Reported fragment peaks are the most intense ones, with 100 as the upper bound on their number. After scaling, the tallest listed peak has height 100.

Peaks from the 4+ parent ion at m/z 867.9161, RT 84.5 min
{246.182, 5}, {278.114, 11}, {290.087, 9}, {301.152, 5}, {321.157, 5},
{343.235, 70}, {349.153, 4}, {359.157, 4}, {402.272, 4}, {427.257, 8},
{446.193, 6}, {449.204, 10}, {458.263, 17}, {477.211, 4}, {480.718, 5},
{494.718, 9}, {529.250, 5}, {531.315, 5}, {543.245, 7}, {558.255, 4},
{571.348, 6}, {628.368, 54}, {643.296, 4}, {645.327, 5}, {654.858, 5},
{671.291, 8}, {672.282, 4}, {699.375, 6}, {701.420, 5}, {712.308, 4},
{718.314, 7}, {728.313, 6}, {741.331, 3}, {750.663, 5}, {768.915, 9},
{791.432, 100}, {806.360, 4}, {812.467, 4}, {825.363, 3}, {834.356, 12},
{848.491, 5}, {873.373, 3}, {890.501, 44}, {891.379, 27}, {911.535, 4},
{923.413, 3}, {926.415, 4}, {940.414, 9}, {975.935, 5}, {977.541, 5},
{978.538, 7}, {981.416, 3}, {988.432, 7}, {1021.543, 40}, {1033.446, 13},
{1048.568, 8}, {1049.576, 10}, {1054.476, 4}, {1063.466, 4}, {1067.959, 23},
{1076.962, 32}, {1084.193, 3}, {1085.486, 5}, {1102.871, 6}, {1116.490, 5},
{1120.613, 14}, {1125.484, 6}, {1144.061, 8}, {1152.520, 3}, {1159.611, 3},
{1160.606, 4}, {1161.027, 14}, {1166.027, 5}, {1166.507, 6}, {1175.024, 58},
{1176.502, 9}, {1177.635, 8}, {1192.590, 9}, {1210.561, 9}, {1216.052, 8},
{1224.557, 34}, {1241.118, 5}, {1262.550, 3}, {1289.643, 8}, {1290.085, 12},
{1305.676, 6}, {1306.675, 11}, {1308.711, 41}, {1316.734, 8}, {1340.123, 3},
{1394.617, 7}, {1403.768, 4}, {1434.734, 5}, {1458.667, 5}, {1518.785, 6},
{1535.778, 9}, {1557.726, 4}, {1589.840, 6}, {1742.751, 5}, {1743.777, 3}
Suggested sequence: YGGAQYGHGPPPPDYNAHADSPVVMVYGLDPVK
Conf.: firm, 99%
Modified residues: none; Formula: C158H226N40O47S; Backbone bonds with an ion: 24 of 32; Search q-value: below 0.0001; Protein: Heterogeneous nuclear ribonucleoprotein L (hnrnpl, Q7ZW09); Precursor neutral mass: 3467.635 Da
Ions assigned:
  246.182 y_2
  278.114 b_3
  321.157 a_4
  343.235 y_3
  349.153 b_4
  446.193 b_9^2+
  449.204 internal YGLD
  458.263 y_4
  477.211 b_5
  494.718 b_10^2+
  543.245 b_11^2+
  571.348 y_5
  628.368 y_6
  718.314 b_21^3+
  750.663 b_22^3+
  791.432 y_7
  806.360 a_8
  834.356 b_8
  873.373 b_9-H2O
  890.501 y_8
  891.379 b_9
  940.414 b_18^2+
  975.935 b_19^2+
  988.432 b_10
  1021.543 y_9
  1033.446 b_20^2+
  1067.959 b_21-H2O^2+
  1076.962 b_21^2+
  1085.486 b_11
  1116.490 b_22-H2O^2+
  1120.613 y_10
  1125.484 b_22^2+
  1144.061 y_21^2+
  1166.027 b_23-H2O^2+
  1166.507 b_23-NH3^2+
  1175.024 b_23^2+
  1192.590 y_22^2+
  1216.052 b_24-NH3^2+
  1224.557 b_24^2+
  1241.118 y_23^2+
  1289.643 y_24^2+
  1290.085 b_25^2+
  1316.734 y_12
  1394.617 b_14
  1403.768 y_13
  1518.785 y_14
  1589.840 y_15
  1742.751 b_17

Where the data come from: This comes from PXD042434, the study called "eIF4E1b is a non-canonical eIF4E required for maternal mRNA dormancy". Species of origin: Danio rerio. The protease used was trypsin. Fragment ions were generated by HCD.